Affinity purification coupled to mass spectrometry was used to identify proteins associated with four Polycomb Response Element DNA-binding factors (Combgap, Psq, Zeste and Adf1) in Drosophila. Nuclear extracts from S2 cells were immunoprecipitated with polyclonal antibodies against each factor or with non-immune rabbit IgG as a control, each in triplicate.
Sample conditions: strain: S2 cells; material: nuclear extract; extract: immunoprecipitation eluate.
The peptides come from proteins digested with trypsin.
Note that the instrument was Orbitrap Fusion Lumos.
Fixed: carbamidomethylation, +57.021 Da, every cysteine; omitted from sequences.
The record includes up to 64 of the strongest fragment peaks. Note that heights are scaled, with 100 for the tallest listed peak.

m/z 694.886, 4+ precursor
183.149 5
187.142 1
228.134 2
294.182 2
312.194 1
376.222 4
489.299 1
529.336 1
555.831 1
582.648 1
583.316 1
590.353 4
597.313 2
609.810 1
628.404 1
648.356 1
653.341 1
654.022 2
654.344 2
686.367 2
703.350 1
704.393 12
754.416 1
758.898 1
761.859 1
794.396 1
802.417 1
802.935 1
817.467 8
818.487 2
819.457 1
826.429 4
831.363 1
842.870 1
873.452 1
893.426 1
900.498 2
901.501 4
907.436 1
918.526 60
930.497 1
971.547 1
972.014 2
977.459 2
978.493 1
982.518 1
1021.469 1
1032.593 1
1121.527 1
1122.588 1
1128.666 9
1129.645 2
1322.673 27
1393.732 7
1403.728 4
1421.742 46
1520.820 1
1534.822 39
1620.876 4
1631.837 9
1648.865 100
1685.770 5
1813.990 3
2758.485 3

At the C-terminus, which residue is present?
Lysine (K)

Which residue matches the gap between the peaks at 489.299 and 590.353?
The difference is 101.054, which corresponds to threonine (T), residue mass 101.048.

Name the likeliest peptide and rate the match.
KSTLVVAEHNNEVLNPITLNTISAAK
Confidence: very high, 99%
Next best: none found

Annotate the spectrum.
1648.87 is b15, 918.53 is y9, 1421.74 is b13, 1534.82 is b14, 1322.67 is b12, 704.39 is y7, 1631.84 is b15-NH3, 1128.67 is y11, 817.47 is y8, 1620.88 is a15, 901.50 is y9-NH3, 590.35 is y6, 1403.73 is b13-H2O, 376.22 is y4, 654.02 is b18+++, 228.13 is int(LN), 597.31 is b11++, 294.18 is int(PIT-H2O), 972.01 is b18-NH3++, 489.30 is y5, 529.34 is b5, 555.83 is y11-H2O++, 312.19 is int(PIT), 582.65 is b16+++, 873.45 is b16++, 628.40 is b6

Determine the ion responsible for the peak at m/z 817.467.
Peak m/z 817.467 -> y8: the last 8 residues (LNTISAAK), charge 1+.